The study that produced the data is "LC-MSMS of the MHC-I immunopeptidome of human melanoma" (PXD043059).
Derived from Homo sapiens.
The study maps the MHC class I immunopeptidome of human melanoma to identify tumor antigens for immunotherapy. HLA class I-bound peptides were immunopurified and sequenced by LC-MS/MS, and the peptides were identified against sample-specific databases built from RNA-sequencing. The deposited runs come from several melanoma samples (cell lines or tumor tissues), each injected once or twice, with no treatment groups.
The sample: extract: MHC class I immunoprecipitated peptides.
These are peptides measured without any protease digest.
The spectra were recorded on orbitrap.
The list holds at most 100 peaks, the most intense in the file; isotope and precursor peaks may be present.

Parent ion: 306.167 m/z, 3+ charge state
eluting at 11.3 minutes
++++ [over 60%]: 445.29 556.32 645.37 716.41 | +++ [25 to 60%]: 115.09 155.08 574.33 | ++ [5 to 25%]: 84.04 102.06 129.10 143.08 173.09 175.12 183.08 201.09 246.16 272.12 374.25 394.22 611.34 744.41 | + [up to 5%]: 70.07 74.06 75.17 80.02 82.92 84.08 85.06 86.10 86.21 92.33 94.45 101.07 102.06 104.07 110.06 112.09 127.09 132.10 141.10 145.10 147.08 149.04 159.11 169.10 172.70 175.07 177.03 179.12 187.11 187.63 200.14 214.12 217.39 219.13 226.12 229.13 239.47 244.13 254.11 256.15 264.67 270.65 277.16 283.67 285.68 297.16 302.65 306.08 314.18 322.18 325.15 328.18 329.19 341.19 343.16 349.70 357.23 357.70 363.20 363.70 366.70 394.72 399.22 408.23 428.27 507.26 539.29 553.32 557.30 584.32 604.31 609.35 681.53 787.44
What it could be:
* EAAAEAKAR (confidence 0.99)
Theoretical neutral mass: 915.4774 Da | Intensity explained: 79% | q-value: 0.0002 | Organism: Homo sapiens
Identified fragments: imm. E-H2O at 84.04; imm. K-NH3 at 84.08; a1 at 102.06; imm. R-NH3 at 112.09; int AA-CO at 115.09; int AA at 143.08; a2 at 173.09; y1 at 175.12; y3-NH3(2+) at 179.12; b2-H2O at 183.08; y3(2+) at 187.63; int AK at 200.14; b2 at 201.09; int AAA at 214.12; y2-NH3 at 229.13; y7(3+) at 239.47; a3 at 244.13; y2 at 246.16; b3-H2O at 254.11; b3 at 272.12; y6-H2O(2+) at 314.18; b4-H2O at 325.15; b4 at 343.16; y7-H2O(2+) at 349.70; y3-NH3 at 357.23; y3 at 374.25; y8(2+) at 394.22; y8(2+)+i at 394.72; y4-NH3 at 428.27; y4 at 445.29; y5-H2O at 556.32; y5-NH3 at 557.30; y5 at 574.33; y6 at 645.37; y7 at 716.41; y8 at 787.44